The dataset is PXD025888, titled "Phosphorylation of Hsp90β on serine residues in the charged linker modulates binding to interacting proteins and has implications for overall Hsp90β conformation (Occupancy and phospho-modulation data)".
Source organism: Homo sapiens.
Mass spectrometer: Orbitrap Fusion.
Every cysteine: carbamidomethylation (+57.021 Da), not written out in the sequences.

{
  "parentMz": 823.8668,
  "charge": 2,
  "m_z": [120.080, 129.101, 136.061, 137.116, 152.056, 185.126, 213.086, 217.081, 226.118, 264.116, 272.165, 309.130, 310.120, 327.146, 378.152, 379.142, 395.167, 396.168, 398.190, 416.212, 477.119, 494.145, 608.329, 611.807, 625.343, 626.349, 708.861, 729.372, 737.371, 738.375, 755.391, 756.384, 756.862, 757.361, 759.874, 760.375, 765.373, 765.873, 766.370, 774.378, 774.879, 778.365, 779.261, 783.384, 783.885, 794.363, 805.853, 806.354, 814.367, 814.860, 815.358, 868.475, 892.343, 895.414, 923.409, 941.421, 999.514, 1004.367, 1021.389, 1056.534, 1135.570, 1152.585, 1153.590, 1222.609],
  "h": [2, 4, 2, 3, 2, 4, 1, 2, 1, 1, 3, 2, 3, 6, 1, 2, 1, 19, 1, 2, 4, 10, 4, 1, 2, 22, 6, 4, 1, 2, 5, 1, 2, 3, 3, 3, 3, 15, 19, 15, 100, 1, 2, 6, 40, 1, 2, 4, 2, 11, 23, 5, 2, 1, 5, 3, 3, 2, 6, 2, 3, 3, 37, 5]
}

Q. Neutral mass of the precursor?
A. 1645.719 Da = 2 × (m/z − 1.00728).

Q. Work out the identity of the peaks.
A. y1 at 185.126; y4 at 416.212; y6 at 626.349; y7 at 755.391; y8 at 868.475; y9 at 999.514; y10 at 1056.534; y11 at 1153.590; b2 at 327.146; b3 at 494.145; b6 at 779.261; b7 at 892.343; b8 at 1021.389; y11-18 at 1135.570; y12-98 at 1222.609; y12-98^2 at 611.807; b2-17 at 310.120; b3-98 at 396.168; b3-17 at 477.119; b7-98 at 794.363; b8-98 at 923.409; b8-17 at 1004.367; parent-98^2 at 774.879; parent-18^2 at 814.860; parent-17^2 at 815.358; y7 isotope at 756.384

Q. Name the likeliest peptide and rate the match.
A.
  CR[+10.0083]S[+79.9663]PGMLEPLGSSR[+10.0083]	99%

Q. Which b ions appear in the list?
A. b2, b3, b6, b7 and b8.

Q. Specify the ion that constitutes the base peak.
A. The signal at m/z 774.879 is annotated parent-98^2: the whole peptide after loss of phosphoric acid.

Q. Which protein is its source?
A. Serine/arginine repetitive matrix protein 2 (SRRM2, Q9UQ35), residues 2130 to 2143.